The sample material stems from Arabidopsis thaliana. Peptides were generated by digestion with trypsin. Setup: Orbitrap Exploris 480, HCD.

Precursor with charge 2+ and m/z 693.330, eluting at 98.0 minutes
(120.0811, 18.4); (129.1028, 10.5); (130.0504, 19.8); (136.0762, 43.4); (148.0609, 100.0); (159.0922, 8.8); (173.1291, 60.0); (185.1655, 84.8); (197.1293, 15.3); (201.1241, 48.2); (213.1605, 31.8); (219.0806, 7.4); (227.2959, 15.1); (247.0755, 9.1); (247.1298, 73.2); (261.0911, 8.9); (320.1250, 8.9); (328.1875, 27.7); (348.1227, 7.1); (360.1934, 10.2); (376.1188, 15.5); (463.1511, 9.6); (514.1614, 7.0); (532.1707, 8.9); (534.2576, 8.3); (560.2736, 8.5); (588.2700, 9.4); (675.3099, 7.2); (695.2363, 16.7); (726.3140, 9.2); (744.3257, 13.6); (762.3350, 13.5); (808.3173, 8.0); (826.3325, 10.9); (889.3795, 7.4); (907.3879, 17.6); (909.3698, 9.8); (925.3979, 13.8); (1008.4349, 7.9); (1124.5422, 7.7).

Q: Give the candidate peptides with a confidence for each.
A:
1. LVDMESSYLTVE 99%

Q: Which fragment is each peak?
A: 130.0504 y1-H2O+ | 136.0762 Y immonium | 148.0609 y1+ | 173.1291 int(TV-CO) | 185.1655 a2+ | 201.1241 int(TV) | 213.1605 b2+ | 219.0806 int(DM-CO) | 247.0755 int(DM) | 247.1298 y2+ | 261.0911 int(ME) | 328.1875 b3+ | 348.1227 int(MES) | 376.1188 int(DME) | 463.1511 int(DMES) | 560.2736 a5+ | 588.2700 b5+ | 675.3099 b6+ | 744.3257 b7-H2O+ | 762.3350 b7+ | 907.3879 b8-H2O+ | 925.3979 b8+

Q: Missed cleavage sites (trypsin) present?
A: None present.

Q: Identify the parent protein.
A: Phragmoplastin DRP1C (DRP1C, Q8LF21), residues 480 to 491.

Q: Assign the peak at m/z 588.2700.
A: The annotation at m/z 588.2700 is b5+, which stands for the first 5 residues (LVDME), charge 1+.

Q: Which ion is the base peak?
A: The annotation at m/z 148.0609 is y1+, which stands for the last residue (E), charge 1+.